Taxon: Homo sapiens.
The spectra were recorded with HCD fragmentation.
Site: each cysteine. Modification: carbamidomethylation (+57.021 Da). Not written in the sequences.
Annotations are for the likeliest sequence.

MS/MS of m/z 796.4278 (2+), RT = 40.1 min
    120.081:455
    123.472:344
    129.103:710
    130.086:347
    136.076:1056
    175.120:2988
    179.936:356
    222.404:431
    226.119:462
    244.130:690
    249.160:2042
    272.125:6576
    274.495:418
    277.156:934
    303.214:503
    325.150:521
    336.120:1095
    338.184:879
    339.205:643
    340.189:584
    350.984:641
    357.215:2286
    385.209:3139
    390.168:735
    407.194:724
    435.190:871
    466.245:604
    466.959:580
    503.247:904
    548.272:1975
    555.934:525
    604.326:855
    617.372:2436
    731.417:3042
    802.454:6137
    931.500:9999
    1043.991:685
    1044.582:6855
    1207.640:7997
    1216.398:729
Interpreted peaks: 136.08 imm(Y), 175.12 y1, 244.13 a3, 249.16 internal-IY-28, 272.13 b3, 277.16 internal-IY, 303.21 y2, 357.22 a4, 385.21 b4, 548.27 b5, 604.33 y11^2, 617.37 y6, 731.42 y7, 802.45 y8, 931.50 y9, 1044.58 y10, 1207.64 y11
Ranking:
  GDVIYIEANSGAVKR 0.99
Elemental formula: C69H114N20O23 | Intensity explained: 81% | Bonds covered: 9 of 14 | From protein: RuvB-like 1 (RUVBL1, Q9Y265) | Order not fixed by the main ion series: G1-V3, S10-V13